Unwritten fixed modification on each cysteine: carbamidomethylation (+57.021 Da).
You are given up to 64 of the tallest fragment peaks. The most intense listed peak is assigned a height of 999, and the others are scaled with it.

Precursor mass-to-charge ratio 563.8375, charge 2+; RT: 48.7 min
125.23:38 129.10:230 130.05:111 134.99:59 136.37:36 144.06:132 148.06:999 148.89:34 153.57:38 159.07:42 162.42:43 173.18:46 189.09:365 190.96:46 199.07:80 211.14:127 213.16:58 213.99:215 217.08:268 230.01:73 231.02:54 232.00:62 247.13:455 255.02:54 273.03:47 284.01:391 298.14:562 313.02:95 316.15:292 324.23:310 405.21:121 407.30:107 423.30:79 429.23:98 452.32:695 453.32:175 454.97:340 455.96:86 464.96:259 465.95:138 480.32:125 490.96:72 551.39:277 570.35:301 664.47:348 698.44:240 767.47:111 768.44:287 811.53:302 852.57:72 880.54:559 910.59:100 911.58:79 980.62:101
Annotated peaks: 130.05 y1-H2O, 148.06 y1, 189.09 a2, 199.07 b2-H2O, 211.14 internal-PL, 213.16 internal-VI, 217.08 b2, 247.13 y2, 298.14 b3-H2O, 316.15 b3, 324.23 internal-PLL, 423.30 internal-PLLV, 429.23 b4, 452.32 internal-IKPL, 570.35 y5, 698.44 y6, 767.47 b7, 811.53 y7, 880.54 b8, 910.59 y8
Shortlist:
1. DTVIKPLLVE: 0.99
Modifications: none
Elemental formula: C52H91N11O16
Calculated mass: 1125.6645 Da
Mass error: -3.6 ppm
Matched intensity: 59%
Backbone bonds with an ion: 7 of 9
Protein match: Alpha-2-macroglobulin (A2M, P01023)
Residues: 897-906
Organism: Homo sapiens
Measured neutral mass: 1125.660 Da

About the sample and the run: The origin of the sample is Homo sapiens. Peptide fragmentation: HCD.